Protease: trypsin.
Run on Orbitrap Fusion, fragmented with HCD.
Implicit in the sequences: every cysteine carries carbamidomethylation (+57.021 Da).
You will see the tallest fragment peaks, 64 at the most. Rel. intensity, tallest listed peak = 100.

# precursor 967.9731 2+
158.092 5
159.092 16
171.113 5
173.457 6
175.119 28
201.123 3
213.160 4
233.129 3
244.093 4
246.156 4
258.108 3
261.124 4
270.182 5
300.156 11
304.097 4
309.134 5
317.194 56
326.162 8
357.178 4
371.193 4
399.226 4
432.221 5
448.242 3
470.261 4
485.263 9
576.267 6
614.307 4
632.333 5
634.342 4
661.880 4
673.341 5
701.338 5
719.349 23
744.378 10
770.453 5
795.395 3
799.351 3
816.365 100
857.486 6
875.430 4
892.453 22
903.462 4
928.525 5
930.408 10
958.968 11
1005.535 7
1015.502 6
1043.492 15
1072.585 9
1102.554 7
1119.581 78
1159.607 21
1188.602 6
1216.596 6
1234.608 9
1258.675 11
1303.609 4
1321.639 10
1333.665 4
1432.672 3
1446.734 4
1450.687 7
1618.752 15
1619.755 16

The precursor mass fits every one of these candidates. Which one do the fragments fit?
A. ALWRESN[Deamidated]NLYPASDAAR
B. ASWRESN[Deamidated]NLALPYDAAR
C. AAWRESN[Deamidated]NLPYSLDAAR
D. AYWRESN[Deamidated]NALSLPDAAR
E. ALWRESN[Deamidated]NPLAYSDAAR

Best fit: C
Match counts for b and y ions: 6 for A, 5 for B, 20 for C, 5 for D and 5 for E.

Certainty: 0.99
Annotated peaks: 158.092 is y1-NH3, 159.092 is imm W, 175.119 is y1, 201.123 is int. SL, 233.129 is int. PY-CO, 246.156 is y2, 258.108 is int. DAA, 261.124 is int. PY, 300.156 is int. LDA, 317.194 is y3, 371.193 is int. LDAA, 432.221 is y4, 485.263 is b4, 576.267 is int. PYSLD, 614.307 is b5, 632.333 is y6, 673.341 is a6, 701.338 is b6, 795.395 is y7, 816.365 is b7, 875.430 is y8-NH3, 892.453 is y8, 930.408 is b8, 958.968 is precursor-H2O++, 1005.535 is y9, 1015.502 is a9, 1043.492 is b9, 1102.554 is y10-NH3, 1119.581 is y10, 1216.596 is y11-H2O, 1234.608 is y11, 1303.609 is b11, 1321.639 is y12, 1432.672 is y13-H2O, 1450.687 is y13, 1618.752 is b14, 1619.755 is b14 isotope